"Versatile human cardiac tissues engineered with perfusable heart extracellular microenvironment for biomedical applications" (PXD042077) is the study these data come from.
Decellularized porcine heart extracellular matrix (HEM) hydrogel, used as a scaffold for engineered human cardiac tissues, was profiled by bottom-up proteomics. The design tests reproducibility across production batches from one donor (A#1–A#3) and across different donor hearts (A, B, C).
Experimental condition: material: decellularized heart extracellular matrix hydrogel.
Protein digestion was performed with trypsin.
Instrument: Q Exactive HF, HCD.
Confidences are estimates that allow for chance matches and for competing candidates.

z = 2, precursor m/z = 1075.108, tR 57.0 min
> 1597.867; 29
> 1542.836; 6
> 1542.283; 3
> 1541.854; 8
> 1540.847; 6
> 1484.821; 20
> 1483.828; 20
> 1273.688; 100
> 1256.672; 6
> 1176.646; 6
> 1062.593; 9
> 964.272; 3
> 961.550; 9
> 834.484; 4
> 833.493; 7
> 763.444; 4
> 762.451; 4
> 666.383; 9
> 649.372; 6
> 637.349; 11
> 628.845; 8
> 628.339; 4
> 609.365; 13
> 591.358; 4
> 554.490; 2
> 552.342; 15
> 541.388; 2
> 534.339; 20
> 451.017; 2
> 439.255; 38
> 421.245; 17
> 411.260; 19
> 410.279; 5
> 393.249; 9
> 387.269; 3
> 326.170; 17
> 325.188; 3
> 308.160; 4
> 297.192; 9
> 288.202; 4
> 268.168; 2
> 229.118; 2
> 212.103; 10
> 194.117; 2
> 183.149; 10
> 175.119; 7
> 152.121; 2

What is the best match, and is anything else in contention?
[Gln->pyro-Glu]-QLTLLGGPIPNTGAALDFVLR, very strong, 99%

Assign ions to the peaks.
175.119 is y1 | 212.103 is int. PN | 229.118 is int. LD | 268.168 is int. GPI | 288.202 is y2 | 308.160 is b3-18 | 325.188 is int. IPN | 326.170 is b3 | 387.269 is y3 | 411.260 is a4 | 421.245 is b4-18 | 439.255 is b4 | 534.339 is y4 | 552.342 is b5 | 591.358 is b6-18 | 609.365 is b6 | 628.339 is y12-18^2 | 628.845 is y12-17^2 | 637.349 is y12^2 | 649.372 is y5 | 666.383 is b7 | 762.451 is y6 | 763.444 is b8 | 833.493 is y7 | 961.550 is y9 | 1062.593 is y10 | 1176.646 is y11 | 1256.672 is y12-17 | 1273.688 is y12 | 1483.828 is y14 | 1484.821 is y14 iso1 | 1540.847 is y15 | 1541.854 is y15 iso1 | 1597.867 is y16

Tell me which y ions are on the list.
y1, y2, y3, y4, y5, y6, y7, y9, y10, y11, y12, y14, y15 and y16.

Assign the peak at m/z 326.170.
Peak at m/z 326.170, assigned b3: the first 3 residues (QLT), charge 1+.